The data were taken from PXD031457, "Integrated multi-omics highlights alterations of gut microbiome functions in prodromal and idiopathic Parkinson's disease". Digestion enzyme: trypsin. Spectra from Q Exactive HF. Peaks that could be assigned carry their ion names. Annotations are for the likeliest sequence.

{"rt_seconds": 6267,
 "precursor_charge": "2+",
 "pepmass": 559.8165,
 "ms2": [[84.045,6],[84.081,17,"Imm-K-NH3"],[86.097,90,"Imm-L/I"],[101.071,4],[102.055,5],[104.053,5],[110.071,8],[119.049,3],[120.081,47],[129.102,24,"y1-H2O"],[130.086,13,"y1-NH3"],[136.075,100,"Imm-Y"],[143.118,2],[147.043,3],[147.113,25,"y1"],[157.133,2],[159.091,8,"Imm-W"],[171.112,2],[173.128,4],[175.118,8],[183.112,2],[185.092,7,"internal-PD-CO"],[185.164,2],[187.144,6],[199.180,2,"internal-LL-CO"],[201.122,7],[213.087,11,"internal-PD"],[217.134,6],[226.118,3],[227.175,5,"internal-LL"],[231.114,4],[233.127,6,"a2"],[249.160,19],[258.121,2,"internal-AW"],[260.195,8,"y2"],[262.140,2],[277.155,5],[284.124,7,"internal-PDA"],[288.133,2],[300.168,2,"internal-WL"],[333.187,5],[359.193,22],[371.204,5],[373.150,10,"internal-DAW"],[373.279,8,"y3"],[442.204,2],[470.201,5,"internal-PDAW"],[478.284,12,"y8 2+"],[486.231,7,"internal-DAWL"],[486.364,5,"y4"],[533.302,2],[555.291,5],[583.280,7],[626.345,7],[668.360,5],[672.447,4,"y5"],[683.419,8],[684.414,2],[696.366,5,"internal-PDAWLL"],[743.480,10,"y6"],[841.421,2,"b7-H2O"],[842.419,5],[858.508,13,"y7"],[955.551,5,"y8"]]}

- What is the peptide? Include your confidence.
  YPDAWLLLK (99%)

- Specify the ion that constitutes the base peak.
  The peak at m/z 136.075 is the ion Imm-Y, which here means the immonium ion of tyrosine.

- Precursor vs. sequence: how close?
  The m/z should be 559.8159 in theory, so the error is +1.1 ppm.

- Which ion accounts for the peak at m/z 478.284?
  It is y8 2+ at m/z 478.284: the last 8 residues (PDAWLLLK), charge 2+.